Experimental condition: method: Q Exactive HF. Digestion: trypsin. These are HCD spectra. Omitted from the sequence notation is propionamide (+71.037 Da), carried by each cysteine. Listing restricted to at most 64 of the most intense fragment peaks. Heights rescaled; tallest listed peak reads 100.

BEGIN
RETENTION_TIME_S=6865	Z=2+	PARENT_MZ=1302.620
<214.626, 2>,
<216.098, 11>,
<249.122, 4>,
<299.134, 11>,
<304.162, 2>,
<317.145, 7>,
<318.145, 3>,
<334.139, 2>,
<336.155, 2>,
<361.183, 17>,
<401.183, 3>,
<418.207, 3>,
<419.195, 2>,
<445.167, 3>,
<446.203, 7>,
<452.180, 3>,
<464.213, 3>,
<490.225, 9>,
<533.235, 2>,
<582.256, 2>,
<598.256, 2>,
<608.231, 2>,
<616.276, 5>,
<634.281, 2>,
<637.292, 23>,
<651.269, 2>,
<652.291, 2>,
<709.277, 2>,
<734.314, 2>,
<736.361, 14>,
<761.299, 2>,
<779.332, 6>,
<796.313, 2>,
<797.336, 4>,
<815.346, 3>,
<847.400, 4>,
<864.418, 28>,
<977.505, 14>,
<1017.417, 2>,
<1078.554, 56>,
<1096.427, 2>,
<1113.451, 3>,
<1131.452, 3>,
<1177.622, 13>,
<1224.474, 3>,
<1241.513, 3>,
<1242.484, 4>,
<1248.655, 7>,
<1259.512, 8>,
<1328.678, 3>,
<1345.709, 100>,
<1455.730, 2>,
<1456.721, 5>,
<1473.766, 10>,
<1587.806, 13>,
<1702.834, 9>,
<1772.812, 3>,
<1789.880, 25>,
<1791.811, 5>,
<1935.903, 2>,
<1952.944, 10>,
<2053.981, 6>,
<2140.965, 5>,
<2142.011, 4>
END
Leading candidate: SQTFSTYSDNQPAVTIQVFEGER
ID confidence: confident, 99%
Formula: C113H170N30O41
Theoretical neutral mass: 2603.2140 Da
Backbone bonds with an ion: 20 of 22
From protein: Heat shock protein 70 (PANT1444_LOCUS8553, A0A7S0HIU1)
Ion assignments: b2 (216.098), internal TF (249.122), b3-18 (299.134), y2 (304.162), b3 (317.145), internal TFS-18 (318.145), internal FEG (334.139), internal TFS (336.155), y3 (361.183), internal SDNQ (445.167), b4-18 (446.203), b4 (464.213), y4 (490.225), b5-18 (533.235), b6-18 (634.281), y5 (637.292), b6 (652.291), y6 (736.361), b7-18 (797.336), b7 (815.346), y7-17 (847.400), y7 (864.418), y8 (977.505), b9 (1017.417), y9 (1078.554), b10-18 (1113.451), b10 (1131.452), y10 (1177.622), b11-18 (1241.513), b11-17 (1242.484), y11 (1248.655), b11 (1259.512), y12-17 (1328.678), y12 (1345.709), y13 (1473.766), y14 (1587.806), y15 (1702.834), y16 (1789.880), y17-17 (1935.903), y17 (1952.944), y18 (2053.981)